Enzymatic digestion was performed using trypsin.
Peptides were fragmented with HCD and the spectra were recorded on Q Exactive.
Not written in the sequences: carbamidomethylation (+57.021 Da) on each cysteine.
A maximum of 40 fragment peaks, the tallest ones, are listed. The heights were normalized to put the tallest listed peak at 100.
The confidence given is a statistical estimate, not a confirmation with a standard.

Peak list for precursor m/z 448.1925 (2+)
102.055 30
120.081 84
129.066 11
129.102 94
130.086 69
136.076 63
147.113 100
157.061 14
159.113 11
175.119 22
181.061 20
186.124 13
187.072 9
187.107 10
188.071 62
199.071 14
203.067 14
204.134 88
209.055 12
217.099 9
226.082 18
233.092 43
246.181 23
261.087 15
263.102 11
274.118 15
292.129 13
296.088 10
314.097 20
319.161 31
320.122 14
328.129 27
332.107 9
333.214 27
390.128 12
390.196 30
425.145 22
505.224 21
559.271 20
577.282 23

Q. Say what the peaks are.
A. 147.113 y1 +K, 204.134 y2 +G, 319.161 y3 +D, 390.196 y4 +A, 505.224 y5 +D, 129.102 y1-18, 130.086 y1-17, 186.124 y2-18, 187.107 y2-17, 226.082 b2-18, 102.055 a1, 187.072 int(DA), 263.102 int(FD), 120.081 immonium F

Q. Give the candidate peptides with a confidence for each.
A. ENFDADGK (near certain, 99%)

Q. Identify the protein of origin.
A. ATP-dependent 6-phosphofructokinase (Pfk, P52034), residues 398 to 405; the same sequence is also encoded elsewhere (other genes: 2).

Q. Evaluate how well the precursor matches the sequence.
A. With a calculated m/z of 448.1932, the error comes to -1.6 ppm.

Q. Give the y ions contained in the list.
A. y1, y2, y3, y4 and y5.

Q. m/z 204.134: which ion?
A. The ion y2 gives the peak at m/z 204.134; it corresponds to the last 2 residues (GK), charge 1+.